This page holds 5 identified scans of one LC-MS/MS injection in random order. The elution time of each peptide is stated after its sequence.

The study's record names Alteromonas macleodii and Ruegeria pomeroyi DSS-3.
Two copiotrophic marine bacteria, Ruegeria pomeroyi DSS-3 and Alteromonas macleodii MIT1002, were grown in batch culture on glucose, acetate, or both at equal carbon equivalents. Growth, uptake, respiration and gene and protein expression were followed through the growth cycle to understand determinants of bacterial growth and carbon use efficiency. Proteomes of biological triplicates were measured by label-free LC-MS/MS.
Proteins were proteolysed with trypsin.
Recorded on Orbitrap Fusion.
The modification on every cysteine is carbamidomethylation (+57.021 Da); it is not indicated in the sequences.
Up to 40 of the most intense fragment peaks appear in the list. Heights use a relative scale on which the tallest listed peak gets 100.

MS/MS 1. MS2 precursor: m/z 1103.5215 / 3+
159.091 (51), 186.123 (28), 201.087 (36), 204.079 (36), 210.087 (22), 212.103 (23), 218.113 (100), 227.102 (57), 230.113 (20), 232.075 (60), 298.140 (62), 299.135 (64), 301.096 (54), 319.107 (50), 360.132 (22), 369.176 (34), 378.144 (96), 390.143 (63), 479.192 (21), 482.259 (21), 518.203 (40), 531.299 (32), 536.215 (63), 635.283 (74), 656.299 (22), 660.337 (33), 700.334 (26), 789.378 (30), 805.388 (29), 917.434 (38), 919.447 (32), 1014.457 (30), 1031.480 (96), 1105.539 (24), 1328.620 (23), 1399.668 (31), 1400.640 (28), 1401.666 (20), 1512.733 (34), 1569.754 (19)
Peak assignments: 159.09 is W immonium; 186.12 is internal GK; 201.09 is y2-NH3; 204.08 is internal CA-CO; 212.10 is internal NP; 218.11 is y2; 227.10 is internal PE; 230.11 is internal TQ; 232.08 is internal CA; 298.14 is internal PEA; 301.10 is internal GTC-H2O; 319.11 is internal GTC; 360.13 is y3-H2O; 369.18 is internal PEAA; 378.14 is y3; 390.14 is internal GTCA; 479.19 is y4; 482.26 is internal PEAAL; 518.20 is y5-H2O; 531.30 is b5; 536.22 is y5; 635.28 is y6; 656.30 is b12-NH3 2+; 660.34 is b6; 700.33 is b13 2+; 789.38 is b7; 805.39 is y8; 917.43 is b8; 919.45 is b17-NH3 2+; 1014.46 is b9-NH3; 1031.48 is b9; 1328.62 is b12; 1399.67 is b13; 1512.73 is b14; 1569.75 is b15
Candidate peptides:
* MTGKIEEQNPEAALGWVTQQYEGLVGTCAQ (prob. 99%)
RT (min): 135.3

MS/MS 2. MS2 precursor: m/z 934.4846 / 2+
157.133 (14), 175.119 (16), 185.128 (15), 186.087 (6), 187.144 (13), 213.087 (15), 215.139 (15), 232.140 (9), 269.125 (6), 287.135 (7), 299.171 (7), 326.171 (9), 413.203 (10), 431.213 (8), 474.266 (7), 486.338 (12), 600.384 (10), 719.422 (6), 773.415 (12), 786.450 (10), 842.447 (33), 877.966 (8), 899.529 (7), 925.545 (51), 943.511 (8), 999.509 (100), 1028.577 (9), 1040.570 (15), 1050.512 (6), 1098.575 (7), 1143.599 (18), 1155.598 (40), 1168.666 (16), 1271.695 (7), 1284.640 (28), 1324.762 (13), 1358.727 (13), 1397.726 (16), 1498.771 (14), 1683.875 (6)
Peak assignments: 157.13 is a2; 175.12 is y1; 185.13 is b2; 186.09 is internal GQ; 187.14 is internal TL-CO; 215.14 is internal TL; 232.14 is y2; 269.13 is internal GQT-H2O; 287.14 is internal GQT; 299.17 is internal IGQ; 326.17 is internal VPE; 474.27 is y4; 773.42 is y7; 999.51 is y9; 1098.58 is y10; 1155.60 is y11; 1284.64 is y12; 1397.73 is y13; 1498.77 is y14
Candidate peptides:
* AIGQTLEGVPEGLELEGR (prob. 90%)
RT (min): 100.8

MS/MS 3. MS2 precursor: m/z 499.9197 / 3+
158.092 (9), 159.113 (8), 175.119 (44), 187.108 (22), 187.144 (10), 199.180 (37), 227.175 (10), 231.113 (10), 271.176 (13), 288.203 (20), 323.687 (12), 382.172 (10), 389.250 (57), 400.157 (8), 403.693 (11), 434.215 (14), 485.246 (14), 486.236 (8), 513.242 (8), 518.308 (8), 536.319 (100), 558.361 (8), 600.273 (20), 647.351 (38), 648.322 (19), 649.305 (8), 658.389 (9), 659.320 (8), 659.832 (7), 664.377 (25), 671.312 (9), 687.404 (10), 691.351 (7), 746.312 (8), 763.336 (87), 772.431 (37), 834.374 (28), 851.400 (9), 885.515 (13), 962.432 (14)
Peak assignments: 158.09 is y1-NH3; 175.12 is y1; 271.18 is y2-NH3; 288.20 is y2; 323.69 is y5-H2O 2+; 382.17 is b6 2+; 389.25 is y3; 434.22 is b3; 485.25 is internal NRVD; 518.31 is y4-H2O; 536.32 is y4; 647.35 is y5-NH3; 664.38 is y5; 746.31 is b6-NH3; 763.34 is b6; 834.37 is b7; 962.43 is b8
Candidate peptides:
* YNRVDDAQFTLR (prob. 99%)
RT (min): 66.2

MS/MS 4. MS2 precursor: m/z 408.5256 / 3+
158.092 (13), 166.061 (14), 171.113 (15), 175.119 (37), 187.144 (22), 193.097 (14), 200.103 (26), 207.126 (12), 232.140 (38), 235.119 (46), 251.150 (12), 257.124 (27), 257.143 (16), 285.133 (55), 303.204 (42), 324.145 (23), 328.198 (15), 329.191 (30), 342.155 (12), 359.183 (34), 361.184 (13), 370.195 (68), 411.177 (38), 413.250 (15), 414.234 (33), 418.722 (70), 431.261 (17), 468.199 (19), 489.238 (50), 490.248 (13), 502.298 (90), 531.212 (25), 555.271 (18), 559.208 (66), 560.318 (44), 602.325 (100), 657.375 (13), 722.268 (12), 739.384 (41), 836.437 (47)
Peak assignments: 257.12 is internal AQG; 257.14 is a2; 285.13 is b2; 303.20 is y3; 324.15 is b3-H2O; 342.16 is b3; 413.25 is y4-H2O; 414.23 is y4-NH3; 431.26 is y4; 502.30 is y5; 531.21 is a5; 559.21 is b5; 722.27 is b6
Candidate peptides:
* HFGCGYAQGVK (prob. 99%)
Looks chimeric with: LGDTPHLQEGR/3 at m/z 408.21, with 171.11 is b2; 175.12 is y1; 232.14 is y2; 361.18 is y3; 489.24 is y4; 602.33 is y5; 739.38 is y6; 836.44 is y7
RT (min): 43.0

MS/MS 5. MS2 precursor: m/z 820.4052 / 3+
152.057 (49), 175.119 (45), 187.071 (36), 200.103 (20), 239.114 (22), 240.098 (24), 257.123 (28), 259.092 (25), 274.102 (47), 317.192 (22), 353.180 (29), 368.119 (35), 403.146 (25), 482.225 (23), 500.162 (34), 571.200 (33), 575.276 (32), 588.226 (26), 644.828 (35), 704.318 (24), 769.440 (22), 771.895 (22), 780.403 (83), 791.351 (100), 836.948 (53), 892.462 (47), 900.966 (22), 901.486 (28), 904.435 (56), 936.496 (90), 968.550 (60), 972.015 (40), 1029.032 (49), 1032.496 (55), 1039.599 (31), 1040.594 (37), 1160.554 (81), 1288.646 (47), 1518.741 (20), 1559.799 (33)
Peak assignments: 175.12 is y1; 187.07 is internal GE; 200.10 is internal AQ; 257.12 is internal QQ; 259.09 is internal EE; 274.10 is b3; 317.19 is y3; 403.15 is b4; 500.16 is b5-NH3; 571.20 is b6-NH3; 575.28 is y5; 588.23 is b6; 644.83 is y11 2+; 704.32 is y6; 771.90 is y14-NH3 2+; 780.40 is y14 2+; 791.35 is y7; 836.95 is y15 2+; 892.46 is y16-NH3 2+; 900.97 is y16 2+; 904.44 is y8; 936.50 is y17 2+; 972.02 is y18 2+; 1029.03 is y19 2+; 1032.50 is y9; 1160.55 is y10; 1288.65 is y11; 1559.80 is y14
Candidate peptides:
* SGEENAAQIGTLKQQLSEEEAAR (prob. 99%)
RT (min): 82.0